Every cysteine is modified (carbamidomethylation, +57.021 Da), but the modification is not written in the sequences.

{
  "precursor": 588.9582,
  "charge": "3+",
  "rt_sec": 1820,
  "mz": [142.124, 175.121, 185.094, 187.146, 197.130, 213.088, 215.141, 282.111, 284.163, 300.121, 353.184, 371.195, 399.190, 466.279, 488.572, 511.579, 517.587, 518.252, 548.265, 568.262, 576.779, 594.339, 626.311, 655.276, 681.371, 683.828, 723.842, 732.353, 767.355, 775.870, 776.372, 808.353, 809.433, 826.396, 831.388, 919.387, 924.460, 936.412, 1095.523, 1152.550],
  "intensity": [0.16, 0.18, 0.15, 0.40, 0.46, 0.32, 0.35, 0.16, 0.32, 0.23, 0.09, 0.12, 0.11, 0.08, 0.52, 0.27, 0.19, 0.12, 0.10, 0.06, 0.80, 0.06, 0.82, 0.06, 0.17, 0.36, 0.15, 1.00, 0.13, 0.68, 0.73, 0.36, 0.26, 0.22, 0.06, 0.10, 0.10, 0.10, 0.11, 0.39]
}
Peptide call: LTSPDVGGNDQSQYKR
Estimated confidence: 99%
Molecular formula: C73H117N23O28
Theoretical neutral mass: 1763.8438 Da
Error: +5.1 ppm
Intensity explained: 85%
From protein: Vasoactive intestinal polypeptide receptor 2 (VIPR2, P41587)
Location: 310-325
Taxon: Homo sapiens
Order not shown by the fragments: G8-N9, Y14-K15
Interpreted peaks:
m/z 175.121: y1
m/z 185.094: int. SP
m/z 187.146: a2
m/z 197.130: b2-H2O
m/z 213.088: int. PD
m/z 215.141: b2
m/z 282.111: int. SPD-H2O
m/z 284.163: b3-H2O
m/z 300.121: int. SPD
m/z 399.190: int. SPDV
m/z 466.279: y3
m/z 488.572: y13+++
m/z 548.265: y9++
m/z 568.262: y10-NH3++
m/z 576.779: y10++
m/z 594.339: y4
m/z 626.311: y11++
m/z 681.371: y5
m/z 683.828: y12++
m/z 723.842: y13-NH3++
m/z 732.353: y13++
m/z 767.355: y14-NH3++
m/z 775.870: y14++
m/z 776.372: y14++ M+1
m/z 809.433: y6
m/z 826.396: y15++
m/z 924.460: y7
m/z 1095.523: y9
m/z 1152.550: y10

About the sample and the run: Species sampled: Homo sapiens. Digestion was done with trypsin. Precursors were fragmented using HCD.